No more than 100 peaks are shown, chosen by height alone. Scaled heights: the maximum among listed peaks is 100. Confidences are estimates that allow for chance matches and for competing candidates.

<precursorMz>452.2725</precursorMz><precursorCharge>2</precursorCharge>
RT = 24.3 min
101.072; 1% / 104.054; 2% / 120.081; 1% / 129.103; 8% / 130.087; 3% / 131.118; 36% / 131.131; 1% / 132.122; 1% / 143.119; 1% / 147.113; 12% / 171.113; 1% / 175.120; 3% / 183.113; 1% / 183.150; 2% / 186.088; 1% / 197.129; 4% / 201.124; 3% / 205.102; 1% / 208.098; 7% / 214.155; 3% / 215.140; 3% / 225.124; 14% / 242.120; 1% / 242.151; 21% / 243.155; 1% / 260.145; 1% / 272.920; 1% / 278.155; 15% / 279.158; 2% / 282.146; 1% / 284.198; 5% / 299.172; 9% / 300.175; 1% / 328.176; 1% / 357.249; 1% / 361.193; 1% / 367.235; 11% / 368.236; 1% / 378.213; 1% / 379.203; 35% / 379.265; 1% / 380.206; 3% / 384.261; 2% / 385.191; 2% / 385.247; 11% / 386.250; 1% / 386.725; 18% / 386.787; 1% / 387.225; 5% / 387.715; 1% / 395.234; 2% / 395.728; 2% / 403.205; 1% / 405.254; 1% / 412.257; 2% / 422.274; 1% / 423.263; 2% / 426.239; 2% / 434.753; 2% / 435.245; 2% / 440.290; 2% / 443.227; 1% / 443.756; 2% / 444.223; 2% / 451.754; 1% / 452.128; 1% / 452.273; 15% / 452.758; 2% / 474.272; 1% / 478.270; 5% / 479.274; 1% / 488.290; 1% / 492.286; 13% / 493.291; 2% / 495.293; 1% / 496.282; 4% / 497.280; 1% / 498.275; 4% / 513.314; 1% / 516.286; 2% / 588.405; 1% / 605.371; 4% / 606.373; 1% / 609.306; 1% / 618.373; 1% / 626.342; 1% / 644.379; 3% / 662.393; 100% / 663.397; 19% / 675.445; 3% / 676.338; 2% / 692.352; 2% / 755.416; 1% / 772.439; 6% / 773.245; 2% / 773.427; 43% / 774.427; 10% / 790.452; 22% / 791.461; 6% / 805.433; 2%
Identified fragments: y1 +K 147.113 | y2 +M 278.155 | y3 +T 379.203 | y4 +I 492.286 | y5 +L 605.371 | y6 +G 662.393 | y7 +Q 790.452 | y7++ 395.728 | b2 +LQ 242.151 | b3 +G 299.172 | b4 +L 412.257 | y1-H2O 129.103 | y1-NH3 130.087 | y2-H2O 260.145 | y3-H2O 361.193 | y4-H2O 474.272 | y6-H2O 644.379 | y7-H2O 772.439 | y7-NH3 773.427 | y7-H2O++ 386.725 | b2-NH3 225.124 | b3-NH3 282.146 | b4-NH3 395.234 | a2 214.155 | a4 384.261 | prec-NH3++ 443.756 | prec++ 452.273 | int. GL-CO 143.119 | int. GL 171.113 | int. QG 186.088 | int. IT-H2O 197.129 | int. IT 215.140 | int. GLI 284.198 | int. GLIT 385.247 | immonium Q 101.072 | immonium M 104.054 | b2 isotope 243.155 | y2 isotope 279.158 | b3 isotope 300.175 | y3 isotope 380.206 | int. GLIT isotope 386.250 | y7-H2O++ isotope 387.225 | y4 isotope 493.291 | y5 isotope 606.373 | y6 isotope 663.397 | y7-NH3 isotope 774.427 | y7 isotope 791.461
Best match: LQGLITMK, probability 99%
PTMs: none
Formula: C40H74N10O11S
Calculated monoisotopic mass: 902.5259 Da
Protein's organism: Nitratidesulfovibrio vulgaris
Observed mass: 902.530 Da
Order not fixed by the main ion series: none

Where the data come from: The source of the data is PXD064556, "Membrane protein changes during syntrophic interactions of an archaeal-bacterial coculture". The study's record names Nitratidesulfovibrio vulgaris str. Hildenborough and Methanococcus maripaludis S2. Recorded for this sample: material: whole cells; medium: CCMA medium, anaerobic, 37 °C; time: stationary phase. Cleavage enzyme: trypsin. The measurements used Orbitrap Exploris 480 as the mass spectrometer and HCD for fragmentation.